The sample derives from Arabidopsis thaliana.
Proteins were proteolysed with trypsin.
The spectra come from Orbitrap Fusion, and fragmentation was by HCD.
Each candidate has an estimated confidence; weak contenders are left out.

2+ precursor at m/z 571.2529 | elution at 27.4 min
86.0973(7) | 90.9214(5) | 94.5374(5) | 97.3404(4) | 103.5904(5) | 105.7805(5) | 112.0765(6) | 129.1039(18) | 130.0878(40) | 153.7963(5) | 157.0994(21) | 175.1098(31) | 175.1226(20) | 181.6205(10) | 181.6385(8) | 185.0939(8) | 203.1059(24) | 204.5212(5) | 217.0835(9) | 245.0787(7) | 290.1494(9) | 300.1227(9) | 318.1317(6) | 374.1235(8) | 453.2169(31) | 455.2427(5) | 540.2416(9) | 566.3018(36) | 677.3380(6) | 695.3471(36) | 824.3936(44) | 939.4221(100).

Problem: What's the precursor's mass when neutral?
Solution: Neutral mass = 2 × (m/z − 1.00728) = 1140.491 Da.

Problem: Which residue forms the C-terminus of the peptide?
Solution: Arginine, symbol R.

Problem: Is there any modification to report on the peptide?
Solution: No, nothing to report.

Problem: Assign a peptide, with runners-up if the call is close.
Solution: TTDEEIYDR
Certainty: 99%

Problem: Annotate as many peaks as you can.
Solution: 86.10 immonium L/I | 175.11 a_2+ | 175.12 y_1+ | 185.09 b_2-H2O+ | 203.11 b_2+ | 217.08 int. TD | 245.08 int. DE | 290.15 y_2+ | 300.12 b_3-H2O+ | 318.13 b_3+ | 374.12 int. DEE | 453.22 y_3+ | 566.30 y_4+ | 677.34 y_5-H2O+ | 695.35 y_5+ | 824.39 y_6+ | 939.42 y_7+

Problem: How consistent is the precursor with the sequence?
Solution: The calculated m/z equals 571.2540; accordingly, the error equals -2.0 ppm.

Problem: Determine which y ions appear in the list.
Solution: y1, y2, y3, y4, y5, y6 and y7.

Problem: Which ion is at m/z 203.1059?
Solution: You are looking at b_2+ at m/z 203.1059, which corresponds to the first 2 residues (TT), charge 1+.

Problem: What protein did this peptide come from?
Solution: Protein STABILIZED1 (STA1, Q9ZT71), residues 361 to 369 (shared; other genes: 3).